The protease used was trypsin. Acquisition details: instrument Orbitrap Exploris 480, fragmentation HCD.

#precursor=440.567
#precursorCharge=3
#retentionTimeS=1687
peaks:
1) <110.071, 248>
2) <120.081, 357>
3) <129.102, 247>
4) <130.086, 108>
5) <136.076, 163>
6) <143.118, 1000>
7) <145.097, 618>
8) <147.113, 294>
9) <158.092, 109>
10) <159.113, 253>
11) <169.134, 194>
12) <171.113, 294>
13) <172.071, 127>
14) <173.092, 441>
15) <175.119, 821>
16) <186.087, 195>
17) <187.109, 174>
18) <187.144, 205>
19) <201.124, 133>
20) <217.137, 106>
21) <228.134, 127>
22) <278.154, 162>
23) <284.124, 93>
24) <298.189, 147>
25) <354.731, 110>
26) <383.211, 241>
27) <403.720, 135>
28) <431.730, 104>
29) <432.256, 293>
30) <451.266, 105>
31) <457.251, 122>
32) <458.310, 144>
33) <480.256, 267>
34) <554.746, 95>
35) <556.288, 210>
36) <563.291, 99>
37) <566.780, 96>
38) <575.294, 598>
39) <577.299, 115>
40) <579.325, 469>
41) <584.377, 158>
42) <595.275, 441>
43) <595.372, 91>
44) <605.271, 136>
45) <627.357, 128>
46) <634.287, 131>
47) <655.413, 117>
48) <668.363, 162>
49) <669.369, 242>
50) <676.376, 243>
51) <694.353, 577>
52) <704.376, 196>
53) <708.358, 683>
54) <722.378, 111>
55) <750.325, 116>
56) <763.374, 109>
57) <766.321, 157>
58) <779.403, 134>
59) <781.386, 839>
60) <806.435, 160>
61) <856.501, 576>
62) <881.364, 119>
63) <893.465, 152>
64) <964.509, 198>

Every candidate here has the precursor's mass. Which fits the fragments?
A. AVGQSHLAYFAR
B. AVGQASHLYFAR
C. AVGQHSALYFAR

B, that is, AVGQASHLYFAR. How many b and y ions match? 6 for A, 10 for B and 7 for C.

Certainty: 99%
Annotated peaks:
175.12  y1
556.29  y4
669.37  y5
806.44  y6
403.72  y6^2
893.47  y7
964.51  y8
575.29  y10^2
171.11  b2
228.13  b3
158.09  y1-NH3
566.78  y10-NH3^2
634.29  b7-NH3
143.12  a2
110.07  immonium H
120.08  immonium F
136.08  immonium Y